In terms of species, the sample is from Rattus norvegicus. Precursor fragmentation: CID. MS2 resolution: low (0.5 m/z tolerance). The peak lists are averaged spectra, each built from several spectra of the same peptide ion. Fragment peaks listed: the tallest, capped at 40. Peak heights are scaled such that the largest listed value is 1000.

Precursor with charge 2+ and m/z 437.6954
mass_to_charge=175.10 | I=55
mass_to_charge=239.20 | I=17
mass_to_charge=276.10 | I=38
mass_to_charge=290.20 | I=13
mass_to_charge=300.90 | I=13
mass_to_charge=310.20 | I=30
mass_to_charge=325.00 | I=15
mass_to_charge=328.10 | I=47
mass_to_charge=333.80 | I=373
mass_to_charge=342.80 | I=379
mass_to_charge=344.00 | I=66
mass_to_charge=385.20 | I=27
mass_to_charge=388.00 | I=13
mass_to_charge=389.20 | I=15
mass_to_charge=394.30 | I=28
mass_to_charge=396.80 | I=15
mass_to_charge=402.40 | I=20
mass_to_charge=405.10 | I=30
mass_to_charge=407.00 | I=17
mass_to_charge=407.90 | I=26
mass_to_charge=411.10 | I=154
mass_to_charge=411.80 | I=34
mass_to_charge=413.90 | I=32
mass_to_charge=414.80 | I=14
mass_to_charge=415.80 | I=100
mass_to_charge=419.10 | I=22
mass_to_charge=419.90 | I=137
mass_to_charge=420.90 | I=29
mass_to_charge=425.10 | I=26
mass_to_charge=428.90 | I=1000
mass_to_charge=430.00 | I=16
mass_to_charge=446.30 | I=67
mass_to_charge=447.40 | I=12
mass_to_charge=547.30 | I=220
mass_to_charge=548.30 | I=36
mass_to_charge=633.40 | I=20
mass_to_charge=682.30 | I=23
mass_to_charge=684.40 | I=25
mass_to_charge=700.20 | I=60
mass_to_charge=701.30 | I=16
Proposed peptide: SCHTGVDR [0.99]
Theoretical neutral mass: 873.3763 Da; Matched intensity: 77%; Bonds covered: 5 of 7; Order not fixed by the main ion series: G5-D7
Fragment assignments:
m/z 175.10: y1
m/z 310.20: b3-H2O
m/z 328.10: b3
m/z 333.80: y6-H2O++
m/z 342.80: y6++
m/z 394.30: y7++
m/z 411.10: b4-H2O
m/z 428.90: parent-H2O++
m/z 446.30: y4
m/z 447.40: y4 iso1
m/z 547.30: y5
m/z 548.30: y5 iso1
m/z 682.30: b7-H2O
m/z 684.40: y6
m/z 700.20: b7
m/z 701.30: b7 iso1